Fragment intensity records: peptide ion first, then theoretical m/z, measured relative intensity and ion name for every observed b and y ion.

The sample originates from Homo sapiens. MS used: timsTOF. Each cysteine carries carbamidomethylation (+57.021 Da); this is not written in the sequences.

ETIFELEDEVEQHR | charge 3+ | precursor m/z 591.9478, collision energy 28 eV
pk 440.236 40 = y3, pk 456.712 50 = y7^2
pk 521.233 50 = y8^2, pk 569.279 51 = y4
pk 577.775 55 = y9^2, pk 620.293 39 = b5
pk 642.297 61 = y10^2, pk 715.831 100 = y11^2
pk 772.373 43 = y12^2, pk 797.390 41 = y6
pk 822.897 43 = y13^2, pk 912.417 50 = y7
pk 1041.460 36 = y8, pk 1154.544 37 = y9

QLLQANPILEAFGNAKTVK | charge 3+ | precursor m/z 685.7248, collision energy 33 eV
pk 355.234 54 = b3, pk 554.330 52 = b5
pk 668.373 47 = b6, pk 694.401 100 = y13^2
pk 717.425 30 = y7, pk 751.422 77 = y14^2
pk 765.425 34 = b7, pk 786.941 35 = y15^2
pk 850.970 70 = y16^2, pk 864.494 9 = y8
pk 878.509 53 = b8, pk 907.512 46 = y17^2
pk 935.531 44 = y9, pk 964.054 70 = y18^2
pk 1064.573 53 = y10, pk 1177.658 45 = y11

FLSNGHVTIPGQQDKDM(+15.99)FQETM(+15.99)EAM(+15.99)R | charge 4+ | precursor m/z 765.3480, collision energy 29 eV
pk 322.154 53 = y2, pk 393.191 22 = y3
pk 428.719 100 = b8^2, pk 485.261 47 = b9^2
pk 514.213 72 = y8^2, pk 522.234 48 = y4
pk 533.788 52 = b10^2, pk 587.747 24 = y9^2
pk 669.269 26 = y5, pk 690.357 53 = b13^2
pk 755.383 16 = b7, pk 770.317 69 = y6
pk 856.431 25 = b8, pk 899.360 49 = y7
pk 904.368 62 = y14^2, pk 942.949 42 = b17^2
pk 969.515 91 = b9, pk 996.908 48 = y16^2
pk 1045.435 31 = y17^2, pk 1123.589 37 = b11
pk 1145.034 28 = b20^2, pk 1321.522 14 = y10

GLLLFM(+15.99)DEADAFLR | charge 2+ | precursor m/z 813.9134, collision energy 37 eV
pk 284.197 81 = b3, pk 397.281 100 = b4
pk 435.271 95 = y3, pk 506.309 88 = y4
pk 544.349 52 = b5, pk 621.336 53 = y5
pk 691.385 26 = b6, pk 692.373 67 = y6
pk 806.412 37 = b7, pk 821.415 23 = y7
pk 936.442 33 = y8, pk 1083.478 59 = y9
pk 1121.518 44 = b10, pk 1192.555 52 = b11
pk 1230.546 55 = y10, pk 1343.630 62 = y11

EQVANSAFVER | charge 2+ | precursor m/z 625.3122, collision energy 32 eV
pk 258.108 59 = b2, pk 357.177 53 = b3
pk 542.257 40 = b5, pk 550.298 30 = y4
pk 708.367 32 = y6, pk 822.410 100 = y7
pk 893.448 85 = y8, pk 992.516 76 = y9
pk 1120.575 22 = y10

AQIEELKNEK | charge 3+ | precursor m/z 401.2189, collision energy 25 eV
pk 276.155 71 = y2, pk 390.198 83 = y3
pk 501.777 78 = y8^2, pk 518.293 90 = y4
pk 528.272 88 = b9^2, pk 631.377 43 = y5
pk 760.420 75 = y6, pk 889.463 100 = y7

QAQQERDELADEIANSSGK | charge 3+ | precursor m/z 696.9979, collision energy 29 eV
pk 328.162 9 = b3, pk 378.198 26 = y4
pk 403.206 13 = y8^2, pk 428.699 6 = b7^2
pk 456.220 7 = b4, pk 460.720 17 = y9^2
pk 492.241 41 = y5, pk 493.220 22 = b8^2
pk 496.238 10 = y10^2, pk 549.762 36 = b9^2
pk 552.780 25 = y11^2, pk 563.278 100 = y6
pk 585.263 10 = b5, pk 585.281 15 = b10^2
pk 642.794 28 = b11^2, pk 676.362 45 = y7
pk 707.316 65 = b12^2, pk 741.364 12 = b6
pk 752.866 12 = y14^2, pk 763.858 34 = b13^2
pk 799.376 20 = b14^2, pk 805.405 24 = y8
pk 817.387 16 = y15^2, pk 856.391 19 = b7
pk 856.398 7 = b15^2, pk 881.416 17 = y16^2
pk 899.914 4 = b16^2, pk 920.432 56 = y9
pk 943.430 11 = b17^2, pk 945.445 25 = y17^2
pk 971.940 13 = b18^2, pk 980.964 9 = y18^2
pk 985.433 19 = b8, pk 991.469 42 = y10
pk 1098.517 7 = b9, pk 1104.553 9 = y11
pk 1169.555 3 = b10, pk 1284.582 10 = b11
pk 1348.623 3 = y13, pk 1413.624 5 = b12

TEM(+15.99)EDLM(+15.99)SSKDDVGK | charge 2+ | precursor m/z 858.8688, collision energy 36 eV
pk 303.203 53 = y3, pk 378.133 41 = b3
pk 418.230 91 = y4, pk 507.176 84 = b4
pk 533.257 49 = y5, pk 622.203 43 = b5
pk 661.352 65 = y6, pk 735.287 27 = b6
pk 748.384 100 = y7, pk 835.416 67 = y8
pk 882.322 38 = b7, pk 969.354 40 = b8
pk 982.451 38 = y9, pk 1095.535 20 = y10
pk 1210.562 18 = y11, pk 1414.535 22 = b12
pk 1513.603 10 = b13, pk 1570.625 42 = b14

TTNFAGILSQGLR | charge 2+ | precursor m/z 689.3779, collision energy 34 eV
pk 317.146 3 = b3, pk 345.224 32 = y3
pk 464.214 30 = b4, pk 473.283 26 = y4
pk 535.251 35 = b5, pk 560.315 70 = y5
pk 592.273 29 = b6, pk 673.399 79 = y6
pk 705.357 13 = b7, pk 786.483 30 = y7
pk 818.441 27 = b8, pk 843.505 58 = y8
pk 905.473 21 = b9, pk 914.542 100 = y9
pk 1033.531 17 = b10, pk 1061.610 24 = y10
pk 1090.553 17 = b11, pk 1175.653 28 = y11

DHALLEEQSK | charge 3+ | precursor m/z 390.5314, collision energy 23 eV
pk 324.130 23 = b3, pk 362.203 75 = y3
pk 367.190 100 = y6^2, pk 437.214 58 = b4
pk 491.246 78 = y4, pk 620.289 65 = y5
pk 808.384 92 = b7

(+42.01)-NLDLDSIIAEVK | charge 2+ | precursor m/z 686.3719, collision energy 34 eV
pk 246.181 46 = y2, pk 270.145 51 = b2
pk 375.224 32 = y3, pk 385.172 50 = b3
pk 446.261 49 = y4, pk 498.256 64 = b4
pk 559.345 84 = y5, pk 613.283 34 = b5
pk 672.429 30 = y6, pk 700.315 39 = b6
pk 759.461 85 = y7, pk 874.488 29 = y8
pk 926.483 39 = b8, pk 987.572 51 = y9
pk 1102.599 100 = y10, pk 1126.563 14 = b10

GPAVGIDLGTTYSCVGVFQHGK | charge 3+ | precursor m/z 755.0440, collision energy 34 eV
pk 226.119 37 = b3, pk 325.187 62 = b4
pk 382.208 47 = b5, pk 436.243 75 = y8^2
pk 495.293 13 = b6, pk 516.258 65 = y9^2
pk 610.320 33 = b7, pk 616.320 43 = y5
pk 715.389 34 = y6, pk 723.404 40 = b8
pk 770.864 80 = y14^2, pk 772.410 32 = y7
pk 827.406 54 = y15^2, pk 881.473 32 = b10
pk 884.920 44 = y16^2, pk 941.462 47 = y17^2
pk 969.973 100 = y18^2, pk 982.520 29 = b11
pk 1019.507 67 = y19^2, pk 1031.509 26 = y9
pk 1055.025 47 = y20^2, pk 1118.541 32 = y10
pk 1145.584 24 = b12, pk 1281.604 13 = y11
pk 1382.652 23 = y12